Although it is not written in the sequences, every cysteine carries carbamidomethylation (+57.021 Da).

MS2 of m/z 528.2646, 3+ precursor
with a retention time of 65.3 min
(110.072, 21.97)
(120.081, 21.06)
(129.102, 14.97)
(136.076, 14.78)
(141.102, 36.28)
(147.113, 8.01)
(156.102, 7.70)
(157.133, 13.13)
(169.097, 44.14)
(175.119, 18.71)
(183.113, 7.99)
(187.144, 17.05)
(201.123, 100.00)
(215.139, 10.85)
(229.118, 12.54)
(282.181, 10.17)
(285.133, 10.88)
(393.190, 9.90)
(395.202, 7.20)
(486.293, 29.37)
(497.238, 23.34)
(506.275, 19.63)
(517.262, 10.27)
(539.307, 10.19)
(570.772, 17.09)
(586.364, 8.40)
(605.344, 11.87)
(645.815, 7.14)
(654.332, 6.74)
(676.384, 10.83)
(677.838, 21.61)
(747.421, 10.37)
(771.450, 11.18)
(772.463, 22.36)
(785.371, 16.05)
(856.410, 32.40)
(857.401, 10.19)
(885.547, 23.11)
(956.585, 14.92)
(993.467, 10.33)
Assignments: 110.072 -> immonium H; 120.081 -> immonium F; 175.119 -> y1; 187.144 -> internal IT-CO; 201.123 -> a2; 215.139 -> internal IT; 229.118 -> b2; 285.133 -> internal FH; 393.190 -> y6++; 497.238 -> y8++; 539.307 -> y4; 570.772 -> y9++; 654.332 -> y5; 677.838 -> y11++; 785.371 -> y6; 856.410 -> y7; 993.467 -> y8
Best match: DITLFHAMDNLHR [high]
Formula: C69H107N21O20S | Mass error: -0.1 ppm | Share of listed intensity explained: 50% | Backbone bonds with an ion: 8 of 12 | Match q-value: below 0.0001 | Measured neutral mass: 1581.772 Da | Order not fixed by the main ion series: D1-I2, T3-L4, N10-H12

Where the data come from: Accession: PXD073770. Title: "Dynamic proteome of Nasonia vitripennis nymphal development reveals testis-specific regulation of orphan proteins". Sample organism: Nasonia vitripennis. Proteolysis was carried out with trypsin. Spectra were acquired on Q Exactive HF.